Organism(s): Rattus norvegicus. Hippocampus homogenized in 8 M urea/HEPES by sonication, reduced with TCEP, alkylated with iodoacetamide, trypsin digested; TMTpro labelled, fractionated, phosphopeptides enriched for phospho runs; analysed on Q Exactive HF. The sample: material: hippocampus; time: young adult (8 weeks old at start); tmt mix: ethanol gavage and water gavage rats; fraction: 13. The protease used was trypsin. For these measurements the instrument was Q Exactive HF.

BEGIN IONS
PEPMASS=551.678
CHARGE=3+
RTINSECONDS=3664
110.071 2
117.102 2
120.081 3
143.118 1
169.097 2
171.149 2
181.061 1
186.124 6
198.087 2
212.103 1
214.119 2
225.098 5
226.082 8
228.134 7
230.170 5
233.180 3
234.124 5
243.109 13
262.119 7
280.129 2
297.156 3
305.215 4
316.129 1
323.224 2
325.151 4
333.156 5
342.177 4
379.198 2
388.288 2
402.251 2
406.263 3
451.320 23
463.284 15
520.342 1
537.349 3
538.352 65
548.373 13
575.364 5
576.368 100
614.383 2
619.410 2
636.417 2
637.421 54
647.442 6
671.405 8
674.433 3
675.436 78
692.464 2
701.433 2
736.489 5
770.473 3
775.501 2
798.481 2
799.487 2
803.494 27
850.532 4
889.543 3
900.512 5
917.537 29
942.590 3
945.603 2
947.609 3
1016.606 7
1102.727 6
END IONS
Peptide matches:
- [TMTpro]-TGLVQNVVSK[TMTpro]	very high, 99%
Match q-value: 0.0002
Protein: Solute carrier family 22 member 23 (Slc22a23, Q9QZG1)
Observed mass: 1652.012 Da
Stretches of unproven order: none
Annotation:
y1 451.320
y2 538.352
y3 637.421
y4 736.489
y5 850.532
b1 406.263
b2 463.284
b3 576.368
b4 675.436
b5 803.494
b6 917.537
b7 1016.606
y2-H2O 520.342
y3-H2O 619.410
b6-NH3 900.512
a3 548.373
a4 647.442
a5 775.501
a6 889.543
internal NV-CO 186.124
internal NV 214.119
internal VQ 228.134
internal QN 243.109
internal VQN 342.177
tag ion 305.215